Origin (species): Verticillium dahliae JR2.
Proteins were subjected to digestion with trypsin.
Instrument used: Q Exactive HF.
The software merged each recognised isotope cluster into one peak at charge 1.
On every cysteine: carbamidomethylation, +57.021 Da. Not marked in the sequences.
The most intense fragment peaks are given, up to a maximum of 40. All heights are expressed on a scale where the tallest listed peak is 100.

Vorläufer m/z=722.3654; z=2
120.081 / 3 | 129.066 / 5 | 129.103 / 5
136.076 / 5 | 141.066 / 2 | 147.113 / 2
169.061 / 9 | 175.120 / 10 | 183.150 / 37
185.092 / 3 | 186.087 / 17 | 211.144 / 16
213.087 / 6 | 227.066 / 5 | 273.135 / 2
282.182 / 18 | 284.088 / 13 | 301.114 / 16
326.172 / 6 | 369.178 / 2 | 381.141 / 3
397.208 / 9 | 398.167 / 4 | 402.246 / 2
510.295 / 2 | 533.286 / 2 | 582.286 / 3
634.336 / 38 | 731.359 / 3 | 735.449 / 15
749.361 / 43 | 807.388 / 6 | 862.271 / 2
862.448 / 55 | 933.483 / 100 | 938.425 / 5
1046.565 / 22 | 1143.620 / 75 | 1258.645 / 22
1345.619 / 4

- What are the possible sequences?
  GQDPIALDTMNIR
ID confidence: firm, 99%

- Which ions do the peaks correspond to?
  y1+ 175.120, y3+ 402.246, y4+ 533.286, y5+ 634.336, y6+ 749.361, y7+ 862.448, y8+ 933.483, y9+ 1046.565, y10+ 1143.620, y11+ 1258.645, b2+ 186.087, b3+ 301.114, b4+ 398.167, b6+ 582.286, b2-NH3+ 169.061, b3-NH3+ 284.088, b4-NH3+ 381.141, int PI-CO 183.150, int DP-CO 185.092, int PI 211.144, int DP 213.087, int PIA 282.182, int DPI 326.172, int DPIA 397.208, int PIALD 510.295

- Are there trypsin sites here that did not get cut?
  None present.

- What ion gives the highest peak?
  For m/z 933.483, the assignment is y8+: the last 8 residues (ALDTMNIR), charge 1+.